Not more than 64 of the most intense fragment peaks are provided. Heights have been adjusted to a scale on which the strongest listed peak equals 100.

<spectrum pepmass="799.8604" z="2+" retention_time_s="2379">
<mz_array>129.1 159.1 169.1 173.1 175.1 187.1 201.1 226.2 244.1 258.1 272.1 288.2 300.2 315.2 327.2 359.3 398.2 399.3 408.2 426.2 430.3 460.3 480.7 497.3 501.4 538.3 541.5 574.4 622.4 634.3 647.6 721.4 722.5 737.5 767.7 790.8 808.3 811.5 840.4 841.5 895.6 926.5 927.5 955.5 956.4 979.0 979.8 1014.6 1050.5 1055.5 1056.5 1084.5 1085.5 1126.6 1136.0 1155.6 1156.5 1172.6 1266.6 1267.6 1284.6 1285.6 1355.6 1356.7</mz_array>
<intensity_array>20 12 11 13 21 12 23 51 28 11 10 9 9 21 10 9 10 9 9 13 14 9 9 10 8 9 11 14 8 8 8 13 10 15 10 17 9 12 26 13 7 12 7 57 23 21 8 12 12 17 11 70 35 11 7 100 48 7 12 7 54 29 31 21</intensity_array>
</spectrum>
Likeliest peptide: GSVAEAEDCYNTALR
Confidence: 99%
Mods: none
Formula: C65H103N19O26S
Monoisotopic mass: 1597.7042 Da
Error: +1.3 ppm
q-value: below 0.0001
Protein match: UDP-N-acetylglucosamine--peptide N-acetylglucosaminyltransferase 110 kDa subunit (Ogt, Q8CGY8)
Species: Mus musculus
Order taken from the database: G1-V3
What each peak is: y1 = 175.1; b3-H2O = 226.2; b3 = 244.1; y2 = 288.2; b4 = 315.2; y3 = 359.3; b5-H2O = 426.2; y4 = 460.3; b6-H2O = 497.3; y5 = 574.4; y6 = 737.5; parent-H2O++ = 790.8; y7 = 840.4; y7 iso1 = 841.5; y8 = 955.5; y8 iso1 = 956.4; y9 = 1084.5; y9 iso1 = 1085.5; y10 = 1155.6; y10 iso1 = 1156.5; y11-H2O = 1266.6; y11 = 1284.6; y11 iso1 = 1285.6; y12 = 1355.6; y12 iso1 = 1356.7

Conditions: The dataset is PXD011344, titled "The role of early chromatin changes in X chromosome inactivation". The sample was prepared from Mus musculus. Conditions of this sample: strain: TX1072 female embryonic stem cell line or derived clone; material: embryonic stem cell nuclear extract; extract: anti-FLAG immunoprecipitation, on-bead digest. Digestion enzyme: trypsin. Measured on Orbitrap Fusion (HCD). Low-resolution MS/MS; allow 0.5 m/z on fragment masses.